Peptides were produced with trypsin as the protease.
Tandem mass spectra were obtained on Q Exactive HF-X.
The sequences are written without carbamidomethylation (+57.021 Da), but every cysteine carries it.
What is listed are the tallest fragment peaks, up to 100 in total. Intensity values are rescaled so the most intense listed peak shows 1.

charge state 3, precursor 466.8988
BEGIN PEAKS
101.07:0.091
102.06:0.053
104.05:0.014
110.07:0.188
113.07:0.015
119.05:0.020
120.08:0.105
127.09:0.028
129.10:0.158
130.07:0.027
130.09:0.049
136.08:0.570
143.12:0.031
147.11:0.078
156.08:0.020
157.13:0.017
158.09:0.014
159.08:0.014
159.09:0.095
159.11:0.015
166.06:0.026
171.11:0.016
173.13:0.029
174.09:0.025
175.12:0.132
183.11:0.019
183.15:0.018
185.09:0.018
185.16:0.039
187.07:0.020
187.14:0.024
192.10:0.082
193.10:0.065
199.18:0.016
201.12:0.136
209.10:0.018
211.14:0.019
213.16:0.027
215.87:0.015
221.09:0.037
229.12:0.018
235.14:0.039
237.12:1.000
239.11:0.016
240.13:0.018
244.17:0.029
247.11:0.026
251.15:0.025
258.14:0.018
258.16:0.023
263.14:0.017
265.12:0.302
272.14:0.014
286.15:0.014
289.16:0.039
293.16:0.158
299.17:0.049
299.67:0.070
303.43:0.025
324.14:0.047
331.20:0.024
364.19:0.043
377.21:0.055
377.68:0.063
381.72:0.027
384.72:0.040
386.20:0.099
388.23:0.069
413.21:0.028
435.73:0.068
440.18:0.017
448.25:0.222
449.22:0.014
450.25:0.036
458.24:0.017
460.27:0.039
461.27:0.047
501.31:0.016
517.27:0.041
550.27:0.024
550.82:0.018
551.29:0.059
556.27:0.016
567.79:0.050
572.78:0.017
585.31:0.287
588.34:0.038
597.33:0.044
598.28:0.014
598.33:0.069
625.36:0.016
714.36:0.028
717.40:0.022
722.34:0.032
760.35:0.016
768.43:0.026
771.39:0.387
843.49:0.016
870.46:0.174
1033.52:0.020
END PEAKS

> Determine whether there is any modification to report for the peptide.
No reportable modification.

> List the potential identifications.
TYTYVWHATTR [confident]

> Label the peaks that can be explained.
* 237.12 = a2
* 136.08 = Imm-Y
* 771.39 = y6
* 265.12 = b2
* 585.31 = y5
* 448.25 = y4
* 110.07 = Imm-H
* 870.46 = y7
* 293.16 = y5 2+
* 175.12 = y1
* 386.20 = y6 2+
* 159.09 = Imm-W
* 435.73 = y7 2+
* 377.68 = y6-NH3 2+
* 377.21 = y3
* 567.79 = y9 2+
* 324.14 = internal-WH
* 364.19 = internal-TYV
* 517.27 = y8 2+
* 235.14 = internal-YV-CO
* 247.11 = b2-H2O
* 258.16 = y2-H2O
* 1033.52 = y8
* 209.10 = internal-HA
* 263.14 = internal-YV
* 158.09 = y1-NH3
* 449.22 = internal-YVW
* 286.15 = internal-VW